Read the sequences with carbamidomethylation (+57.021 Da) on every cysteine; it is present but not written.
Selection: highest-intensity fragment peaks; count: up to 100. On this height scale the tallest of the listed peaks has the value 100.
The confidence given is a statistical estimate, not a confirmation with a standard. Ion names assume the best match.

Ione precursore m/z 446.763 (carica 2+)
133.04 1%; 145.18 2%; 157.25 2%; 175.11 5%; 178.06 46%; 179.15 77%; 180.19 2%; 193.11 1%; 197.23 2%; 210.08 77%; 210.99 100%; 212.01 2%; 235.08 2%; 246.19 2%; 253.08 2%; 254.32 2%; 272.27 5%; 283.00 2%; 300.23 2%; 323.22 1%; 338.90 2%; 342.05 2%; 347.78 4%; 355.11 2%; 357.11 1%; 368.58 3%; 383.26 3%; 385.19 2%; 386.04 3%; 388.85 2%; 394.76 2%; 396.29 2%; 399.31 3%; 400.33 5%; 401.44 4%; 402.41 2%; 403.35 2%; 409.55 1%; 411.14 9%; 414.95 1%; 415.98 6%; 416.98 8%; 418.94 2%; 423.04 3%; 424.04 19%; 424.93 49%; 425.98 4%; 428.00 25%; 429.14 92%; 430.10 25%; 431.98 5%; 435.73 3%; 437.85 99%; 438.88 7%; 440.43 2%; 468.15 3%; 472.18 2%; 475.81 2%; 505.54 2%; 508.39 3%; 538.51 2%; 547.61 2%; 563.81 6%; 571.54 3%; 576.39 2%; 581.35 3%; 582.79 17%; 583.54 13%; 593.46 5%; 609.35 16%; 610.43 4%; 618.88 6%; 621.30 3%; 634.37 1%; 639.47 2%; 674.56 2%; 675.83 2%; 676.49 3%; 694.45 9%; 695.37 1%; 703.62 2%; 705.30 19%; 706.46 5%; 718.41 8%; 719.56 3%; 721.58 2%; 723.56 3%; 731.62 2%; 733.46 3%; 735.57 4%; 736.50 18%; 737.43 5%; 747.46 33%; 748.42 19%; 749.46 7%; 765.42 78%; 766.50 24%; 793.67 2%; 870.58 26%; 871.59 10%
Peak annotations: y1 = 175.11; y2 = 272.27; p-H2O++ = 437.85; y5 = 639.47; b6 = 718.41; b6 M+1 = 719.56; y6 = 736.50; y6 M+1 = 737.43
Sequence: RPPRNPR
Estimated confidence: 0.90
Chemical formula: C37H65N17O9; Theoretical neutral mass: 891.5151 Da; Bonds covered: 4 of 6; From protein: Uncharacterized protein (Q3U4V6); Protein's organism: Mus musculus; Precursor neutral mass: 891.511 Da; Residues whose order the peaks leave open: P3-N5

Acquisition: Species listed for the study: Mus musculus and Rattus norvegicus. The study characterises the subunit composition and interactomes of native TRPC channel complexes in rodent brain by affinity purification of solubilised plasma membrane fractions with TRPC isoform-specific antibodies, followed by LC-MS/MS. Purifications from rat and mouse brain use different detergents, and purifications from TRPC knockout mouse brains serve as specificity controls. The digesting enzyme was trypsin. Low-resolution MS/MS; allow 0.5 m/z on fragment masses.